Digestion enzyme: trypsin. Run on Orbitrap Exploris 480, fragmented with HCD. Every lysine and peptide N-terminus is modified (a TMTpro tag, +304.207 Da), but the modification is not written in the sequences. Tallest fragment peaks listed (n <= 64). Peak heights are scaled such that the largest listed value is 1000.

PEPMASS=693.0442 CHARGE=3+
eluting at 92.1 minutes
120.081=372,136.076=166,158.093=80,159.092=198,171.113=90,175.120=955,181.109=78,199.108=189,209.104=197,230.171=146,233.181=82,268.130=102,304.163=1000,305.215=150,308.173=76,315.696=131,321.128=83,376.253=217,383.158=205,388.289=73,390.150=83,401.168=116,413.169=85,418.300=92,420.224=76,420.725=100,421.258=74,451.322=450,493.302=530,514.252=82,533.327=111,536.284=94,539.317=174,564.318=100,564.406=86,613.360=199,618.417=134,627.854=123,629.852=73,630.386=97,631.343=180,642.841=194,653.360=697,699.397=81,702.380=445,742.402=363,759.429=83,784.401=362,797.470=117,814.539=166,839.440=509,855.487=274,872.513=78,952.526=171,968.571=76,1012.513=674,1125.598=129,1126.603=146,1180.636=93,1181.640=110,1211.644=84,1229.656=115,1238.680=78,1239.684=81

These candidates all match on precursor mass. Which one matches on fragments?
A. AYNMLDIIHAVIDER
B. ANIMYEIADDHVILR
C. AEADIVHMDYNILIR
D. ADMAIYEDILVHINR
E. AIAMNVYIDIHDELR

A

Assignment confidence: 99%
Fragment matches:
304.163: y2
175.120: y1
653.360: b3
1012.513: b6
839.440: y7
702.380: y6
784.401: b4
376.253: b1
209.104: internal HA
631.343: y5
539.317: b2
952.526: y8
136.076: imm Y
305.215: cleaved tag
1126.603: b7 M+1
1125.598: b7
1181.640: y10 M+1
1180.636: y10
171.113: internal AV
1239.684: b8 M+1
158.093: y1-NH3
1238.680: b8
181.109: internal HA-CO
420.224: y7++
308.173: internal HAV
421.258: internal IHAV